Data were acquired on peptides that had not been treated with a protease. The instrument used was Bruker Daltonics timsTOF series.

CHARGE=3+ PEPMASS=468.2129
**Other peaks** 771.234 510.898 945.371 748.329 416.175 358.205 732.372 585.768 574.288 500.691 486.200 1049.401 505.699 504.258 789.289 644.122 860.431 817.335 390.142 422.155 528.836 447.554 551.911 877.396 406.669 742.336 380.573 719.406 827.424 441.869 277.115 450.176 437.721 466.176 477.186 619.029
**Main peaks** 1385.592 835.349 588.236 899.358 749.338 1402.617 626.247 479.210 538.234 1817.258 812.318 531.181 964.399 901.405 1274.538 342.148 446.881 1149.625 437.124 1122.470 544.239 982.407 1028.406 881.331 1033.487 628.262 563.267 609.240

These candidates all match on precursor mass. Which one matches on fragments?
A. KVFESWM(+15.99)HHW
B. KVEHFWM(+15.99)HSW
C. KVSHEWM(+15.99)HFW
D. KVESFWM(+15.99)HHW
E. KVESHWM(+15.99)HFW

A = KVFESWM(+15.99)HHW.

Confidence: 99%
Marked peaks:
835.349	y6-CH4SO
588.236	y8++
899.358	y6
1402.617	prec
626.247	y4
479.210	y3
812.318	y5
964.399	y7-CH4SO
1274.538	y9
342.148	y2
446.881	prec-CH4SO+++
1028.406	y7
881.331	y6-H2O
748.329	y5-CH4SO
358.205	b3-NH3
574.288	b5-NH3
505.699	y7-H2O++
860.431	b7-CH4SO
422.155	int(M(+15.99)HH)
406.669	y5++
450.176	y6++